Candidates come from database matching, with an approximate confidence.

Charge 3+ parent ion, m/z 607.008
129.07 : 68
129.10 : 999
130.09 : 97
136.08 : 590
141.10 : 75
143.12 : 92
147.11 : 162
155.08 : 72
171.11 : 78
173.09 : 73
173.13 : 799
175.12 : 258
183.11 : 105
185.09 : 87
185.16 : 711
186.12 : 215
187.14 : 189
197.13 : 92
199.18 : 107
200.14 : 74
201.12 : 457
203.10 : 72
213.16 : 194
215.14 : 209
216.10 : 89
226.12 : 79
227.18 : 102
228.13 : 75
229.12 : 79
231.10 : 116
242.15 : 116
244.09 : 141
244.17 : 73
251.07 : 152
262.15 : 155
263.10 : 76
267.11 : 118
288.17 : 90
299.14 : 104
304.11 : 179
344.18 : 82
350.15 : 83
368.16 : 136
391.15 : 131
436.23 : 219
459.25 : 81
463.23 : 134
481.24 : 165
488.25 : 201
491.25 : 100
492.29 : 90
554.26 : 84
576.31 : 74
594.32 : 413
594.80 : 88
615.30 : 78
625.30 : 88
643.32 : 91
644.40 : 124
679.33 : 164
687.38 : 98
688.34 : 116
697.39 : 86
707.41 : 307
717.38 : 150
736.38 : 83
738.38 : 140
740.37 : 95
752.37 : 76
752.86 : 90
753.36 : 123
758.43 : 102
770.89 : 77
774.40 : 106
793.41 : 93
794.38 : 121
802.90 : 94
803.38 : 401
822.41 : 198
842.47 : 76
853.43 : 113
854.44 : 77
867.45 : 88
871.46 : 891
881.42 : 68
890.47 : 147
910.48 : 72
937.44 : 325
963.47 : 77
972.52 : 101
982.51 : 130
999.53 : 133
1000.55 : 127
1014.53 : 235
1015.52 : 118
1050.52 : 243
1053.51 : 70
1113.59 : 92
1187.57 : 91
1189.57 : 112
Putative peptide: (+42.01)-SHTILLIQPSAKPESR 99%
Modifications: acetylation on the N-terminus | Share of listed intensity explained: 23% | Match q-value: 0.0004 | Observed mass: 1818.002 Da | Order not shown by the fragments: S1-H2, A11-K12, P13-E14
Assigned peaks: 175.12 (y_1 +R); 262.15 (y_2 +S); 488.25 (y_4 +PE); 687.38 (y_6 +AK); 774.40 (y_7 +S); 871.46 (y_8 +P); 436.23 (y_8²⁺); 999.53 (y_9 +Q); 267.11 (b_2 +(+42.01)-SH); 368.16 (b_3 +T); 481.24 (b_4 +I); 594.32 (b_5 +L); 707.41 (b_6 +L); 854.44 (y_8-NH3); 982.51 (y_9-NH3); 491.25 (y_9-H2O²⁺); 350.15 (b_3-H2O); 463.23 (b_4-H2O); 576.31 (b_5-H2O)

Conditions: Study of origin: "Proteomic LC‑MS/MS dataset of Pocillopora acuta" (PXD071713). The sample is from Pocillopora acuta. Sample details: material: whole larvae (pool of 10); time: planula larva. enzyme=trypsin. Acquisition: HCD on Q Exactive HF.